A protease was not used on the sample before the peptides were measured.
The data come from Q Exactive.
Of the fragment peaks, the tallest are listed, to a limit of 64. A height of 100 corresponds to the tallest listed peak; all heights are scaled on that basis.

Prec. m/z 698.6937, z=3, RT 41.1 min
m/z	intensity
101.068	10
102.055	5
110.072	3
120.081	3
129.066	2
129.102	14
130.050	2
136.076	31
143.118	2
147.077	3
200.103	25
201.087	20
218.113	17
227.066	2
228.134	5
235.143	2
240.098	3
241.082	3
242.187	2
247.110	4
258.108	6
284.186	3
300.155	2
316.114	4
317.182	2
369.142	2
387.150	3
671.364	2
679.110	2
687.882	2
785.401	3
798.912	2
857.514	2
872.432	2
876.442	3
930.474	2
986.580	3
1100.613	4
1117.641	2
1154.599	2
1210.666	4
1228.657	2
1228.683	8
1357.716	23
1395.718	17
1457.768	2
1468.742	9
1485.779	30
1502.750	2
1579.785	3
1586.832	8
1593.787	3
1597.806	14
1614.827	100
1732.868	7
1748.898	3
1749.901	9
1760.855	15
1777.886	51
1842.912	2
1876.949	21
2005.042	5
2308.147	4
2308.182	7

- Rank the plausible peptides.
  #1 LKQARFLENQEQEYVQA | 0.98

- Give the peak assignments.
  102.055 = E immonium | 120.081 = F immonium | 136.076 = Y immonium | 200.103 = y_2-H2O | 201.087 = y_2-NH3 | 218.113 = y_2 | 228.134 = internal VQ | 240.098 = internal QE-H2O | 242.187 = b_2 | 258.108 = internal QE | 300.155 = y_3-NH3 | 317.182 = y_3 | 369.142 = internal EQE-H2O | 387.150 = internal EQE | 798.912 = b_13-H2O^2 | 930.474 = b_15-NH3^2 | 986.580 = b_8 | 1100.613 = b_9 | 1210.666 = b_10-H2O | 1228.683 = b_10 | 1357.716 = b_11 | 1468.742 = b_12-NH3 | 1485.779 = b_12 | 1586.832 = a_13 | 1597.806 = b_13-NH3 | 1614.827 = b_13 | 1749.901 = a_14 | 1760.855 = b_14-NH3 | 1777.886 = b_14 | 1876.949 = b_15 | 2005.042 = b_16

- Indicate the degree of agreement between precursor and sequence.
  m/z calculated: 698.6920. Resulting error: +2.4 ppm.